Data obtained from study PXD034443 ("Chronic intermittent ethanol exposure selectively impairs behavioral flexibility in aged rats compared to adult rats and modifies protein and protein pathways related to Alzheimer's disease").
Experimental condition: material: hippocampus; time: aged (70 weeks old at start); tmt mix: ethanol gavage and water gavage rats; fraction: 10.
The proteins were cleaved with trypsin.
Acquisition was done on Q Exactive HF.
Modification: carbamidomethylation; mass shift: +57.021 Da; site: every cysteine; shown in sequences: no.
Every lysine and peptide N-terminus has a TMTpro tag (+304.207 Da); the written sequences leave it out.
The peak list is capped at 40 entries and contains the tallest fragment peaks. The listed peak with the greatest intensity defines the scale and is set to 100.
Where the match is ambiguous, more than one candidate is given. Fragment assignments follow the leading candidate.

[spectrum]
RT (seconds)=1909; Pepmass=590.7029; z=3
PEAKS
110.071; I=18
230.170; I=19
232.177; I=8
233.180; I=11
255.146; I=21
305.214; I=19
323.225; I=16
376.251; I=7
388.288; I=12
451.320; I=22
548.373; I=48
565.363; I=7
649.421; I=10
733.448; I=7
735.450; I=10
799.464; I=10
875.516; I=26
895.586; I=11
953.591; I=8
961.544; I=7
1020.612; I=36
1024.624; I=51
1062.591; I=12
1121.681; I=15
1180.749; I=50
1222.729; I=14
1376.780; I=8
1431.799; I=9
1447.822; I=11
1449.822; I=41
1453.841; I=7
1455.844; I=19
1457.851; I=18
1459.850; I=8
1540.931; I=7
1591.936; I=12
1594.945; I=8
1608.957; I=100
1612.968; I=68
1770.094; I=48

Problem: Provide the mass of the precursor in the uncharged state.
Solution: Take the m/z, subtract 1.00728, multiply what remains by 3, and you get 1769.087 Da.

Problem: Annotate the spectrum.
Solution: {"y1 +K": 451.320, "y2 +P": 548.373, "y3 +T": 649.421, "y5 +PE": 875.516, "b3 +GKT": 895.586, "b5 +PE": 1121.681, "b6 +T": 1222.729, "prec": 1770.094, "cleaved tag": 305.214}

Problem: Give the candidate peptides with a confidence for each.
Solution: GKTPETPK
Probability: 99%